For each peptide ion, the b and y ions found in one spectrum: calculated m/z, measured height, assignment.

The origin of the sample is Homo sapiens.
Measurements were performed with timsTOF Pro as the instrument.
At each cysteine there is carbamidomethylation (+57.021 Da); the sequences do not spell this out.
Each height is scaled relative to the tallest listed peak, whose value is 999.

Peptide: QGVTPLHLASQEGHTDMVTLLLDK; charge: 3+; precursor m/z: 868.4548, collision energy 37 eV
	285.156 = 680 = b3
	375.224 = 475 = y3
	386.203 = 786 = b4
	488.308 = 425 = y4
	596.340 = 376 = b6
	702.440 = 694 = y6
	801.508 = 645 = y7
	917.520 = 659 = b9
	932.549 = 326 = y8
	1004.512 = 815 = y18 2+
	1047.575 = 439 = y9
	1109.580 = 694 = y20 2+
	1115.070 = 999 = b21 2+
	1160.104 = 539 = y21 2+
	1209.639 = 645 = y22 2+

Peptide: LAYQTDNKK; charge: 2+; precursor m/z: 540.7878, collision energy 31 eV
	389.251 = 467 = y3
	504.278 = 580 = y4
	605.325 = 873 = y5
	733.384 = 999 = y6
	896.447 = 425 = y7
	967.484 = 485 = y8

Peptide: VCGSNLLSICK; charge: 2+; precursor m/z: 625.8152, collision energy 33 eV
	420.228 = 733 = y3
	507.260 = 999 = y4
	620.344 = 829 = y5
	631.287 = 946 = b6
	733.428 = 935 = y6
	934.503 = 893 = y8
	991.524 = 850 = y9
	1151.555 = 829 = y10

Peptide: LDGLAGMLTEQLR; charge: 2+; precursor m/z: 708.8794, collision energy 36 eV
	286.140 = 453 = b3
	545.304 = 999 = y4
	646.352 = 515 = y5
	658.323 = 492 = b7
	759.436 = 554 = y6
	872.455 = 281 = b9
	947.498 = 460 = y8
	1018.535 = 601 = y9
	1303.667 = 148 = y12

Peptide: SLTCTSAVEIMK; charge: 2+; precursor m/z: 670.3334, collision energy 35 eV
	302.171 = 663 = b3
	391.237 = 999 = y3
	462.202 = 445 = b4
	520.280 = 382 = y4
	619.348 = 601 = y5
	690.385 = 507 = y6
	777.417 = 921 = y7
	878.465 = 648 = y8
	949.430 = 468 = b9
	1038.496 = 531 = y9
	1139.543 = 656 = y10

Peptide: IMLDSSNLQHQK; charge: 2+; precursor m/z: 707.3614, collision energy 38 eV
	245.132 = 999 = b2
	412.230 = 682 = y3
	540.289 = 641 = y4
	653.373 = 466 = y5
	761.350 = 758 = b7
	767.416 = 807 = y6
	854.448 = 907 = y7
	941.480 = 575 = y8
	1056.507 = 766 = y9
	1169.591 = 658 = y10
	1300.631 = 75 = y11

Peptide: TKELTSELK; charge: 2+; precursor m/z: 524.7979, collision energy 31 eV
	359.193 = 382 = b3
	472.277 = 466 = b4
	476.271 = 427 = y4
	577.319 = 331 = y5
	690.403 = 797 = y6
	789.399 = 376 = b7
	819.446 = 999 = y7

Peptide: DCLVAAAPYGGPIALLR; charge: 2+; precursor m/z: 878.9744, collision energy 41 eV
	276.065 = 314 = b2
	288.203 = 231 = y2
	389.149 = 469 = b3
	472.324 = 405 = y4
	488.217 = 326 = b4
	559.254 = 399 = b5
	630.292 = 241 = b6
	682.461 = 268 = y6
	701.329 = 177 = b7
	796.504 = 299 = y8
	959.567 = 67 = y9
	1056.620 = 999 = y10
	1127.657 = 274 = y11
	1198.694 = 198 = y12
	1269.731 = 335 = y13
	1368.800 = 174 = y14
	1481.884 = 107 = y15